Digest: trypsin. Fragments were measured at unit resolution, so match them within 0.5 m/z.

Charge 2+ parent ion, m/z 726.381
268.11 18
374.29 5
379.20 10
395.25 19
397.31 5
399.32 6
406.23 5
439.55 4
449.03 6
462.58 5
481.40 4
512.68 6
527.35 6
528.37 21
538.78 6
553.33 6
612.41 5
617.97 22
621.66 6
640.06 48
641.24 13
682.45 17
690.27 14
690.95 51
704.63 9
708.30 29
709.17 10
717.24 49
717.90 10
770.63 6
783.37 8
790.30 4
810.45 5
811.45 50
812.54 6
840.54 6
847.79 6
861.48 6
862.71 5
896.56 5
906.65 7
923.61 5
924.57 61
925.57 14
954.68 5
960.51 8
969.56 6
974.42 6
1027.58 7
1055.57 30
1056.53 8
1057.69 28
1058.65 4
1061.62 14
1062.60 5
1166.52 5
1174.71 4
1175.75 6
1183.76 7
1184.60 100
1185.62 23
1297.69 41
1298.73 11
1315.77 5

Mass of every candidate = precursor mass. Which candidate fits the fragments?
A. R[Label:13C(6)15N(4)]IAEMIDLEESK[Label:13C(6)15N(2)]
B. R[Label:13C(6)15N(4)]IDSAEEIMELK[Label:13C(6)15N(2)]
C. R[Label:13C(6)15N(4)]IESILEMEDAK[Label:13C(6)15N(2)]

Answer: B
Matched fragment ions of the b and y series: 1 for A, 16 for B and 1 for C.

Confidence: 99%
What each peak is: 268.11 y(2) | 395.25 b(3) | 397.31 y(3) | 528.37 y(4) | 553.33 b(5) | 682.45 b(6) | 717.24 parent-H2O 2+ | 770.63 y(6) | 811.45 b(7) | 812.54 b(7) M+1 | 896.56 a(8) | 906.65 b(8)-H2O | 924.57 b(8) | 925.57 b(8) M+1 | 1027.58 a(9) | 1055.57 b(9) | 1056.53 b(9) M+1 | 1057.69 y(9) | 1058.65 y(9) M+1 | 1166.52 b(10)-H2O | 1184.60 b(10) | 1185.62 b(10) M+1 | 1297.69 b(11) | 1298.73 b(11) M+1